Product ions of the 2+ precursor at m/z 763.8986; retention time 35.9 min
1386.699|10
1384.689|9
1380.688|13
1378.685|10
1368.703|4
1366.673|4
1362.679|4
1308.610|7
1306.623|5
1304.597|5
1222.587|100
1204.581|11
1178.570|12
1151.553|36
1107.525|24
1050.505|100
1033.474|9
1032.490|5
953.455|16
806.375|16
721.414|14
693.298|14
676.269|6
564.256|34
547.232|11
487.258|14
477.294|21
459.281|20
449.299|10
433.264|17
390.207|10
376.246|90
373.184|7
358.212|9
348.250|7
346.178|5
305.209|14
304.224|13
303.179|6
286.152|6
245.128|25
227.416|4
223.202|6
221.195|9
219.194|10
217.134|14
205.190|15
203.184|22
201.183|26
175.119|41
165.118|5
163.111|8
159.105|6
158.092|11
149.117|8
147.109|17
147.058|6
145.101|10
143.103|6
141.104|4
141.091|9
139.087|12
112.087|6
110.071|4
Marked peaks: [(112.09, "immonium R-NH3"), (158.09, "y1-NH3"), (175.12, "y1"), (217.13, "internal PF-CO"), (245.13, "internal PF"), (286.15, "y3-NH3"), (303.18, "y3"), (346.18, "internal TPF"), (348.25, "a1"), (358.21, "internal PFI"), (373.18, "y4-NH3"), (376.25, "b1"), (390.21, "y4"), (449.30, "a2"), (459.28, "b2-H2O"), (477.29, "b2"), (487.26, "internal PFIE"), (547.23, "y5-NH3"), (564.26, "y5"), (676.27, "y6-NH3"), (693.30, "y6"), (721.41, "b4"), (806.38, "y7"), (953.46, "y8"), (1032.49, "y9-H2O"), (1033.47, "y9-NH3"), (1050.51, "y9"), (1151.55, "y10")]
Assignment: (+304.21)-ATPFIEC(+71.04)SGAR, probability 0.90
Modifications: an iTRAQ 8-plex tag on the N-terminus and propionamide on C7
Calculated monoisotopic mass: 1525.7866 Da
Error: -2.6 ppm
From protein: Collagen IV NC1 domain-containing protein (A0A452DLL3)
Organism: Capra hircus
Measured neutral mass: 1525.783 Da
Order not shown by the fragments: G9-A10

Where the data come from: The sample derives from Capra hircus. Recorded for this sample: strain: Anhui white goat; material: ovary; itraq mix: prepubertal and pubertal ovaries. Proteolytic enzyme: trypsin. Instrument for these spectra: Q Exactive HF.